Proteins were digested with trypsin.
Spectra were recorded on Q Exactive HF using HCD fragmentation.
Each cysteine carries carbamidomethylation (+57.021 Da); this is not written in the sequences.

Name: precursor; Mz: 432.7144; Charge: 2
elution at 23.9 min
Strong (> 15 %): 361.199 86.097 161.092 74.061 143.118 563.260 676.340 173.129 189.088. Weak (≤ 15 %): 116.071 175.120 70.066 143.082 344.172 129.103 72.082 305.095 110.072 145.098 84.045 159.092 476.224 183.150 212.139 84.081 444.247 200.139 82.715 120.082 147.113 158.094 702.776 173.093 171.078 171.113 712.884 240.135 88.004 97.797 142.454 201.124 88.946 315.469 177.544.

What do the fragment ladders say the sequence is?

The precursor at m/z 432.7144 with charge 2+ has a neutral mass of 863.414 Da.

The y-ion series, read from the C-terminus, with a start of 19.018 (water plus a proton):
y1 175.120: +156.102 = R
y2 361.199: +186.079 = W
y3 476.224: +115.025 = D
y4 563.260: +87.036 = S
y5 676.340: +113.080 = L/I
Subtract the last y ion from the whole peptide (MH+): 188.08 = possibly G + M, or S + T

From these steps alone: [188.08 Da]LSDWR. L is written for L/I.

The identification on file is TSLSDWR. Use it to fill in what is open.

TS accounts for the 188.08 gap (calc. 188.080).
Its calculated mass is 863.414 Da, and the precursor gives 863.414.

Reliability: 0.99
Labelled peaks:
74.061 → a(1)
86.097 → immonium L/I
158.094 → y(1)-NH3
159.092 → immonium W
161.092 → a(2)
171.078 → b(2)-H2O
173.129 → internal-SL-CO
175.120 → y(1)
189.088 → b(2)
201.124 → internal-SL
344.172 → y(2)-NH3
361.199 → y(2)
476.224 → y(3)
563.260 → y(4)
676.340 → y(5)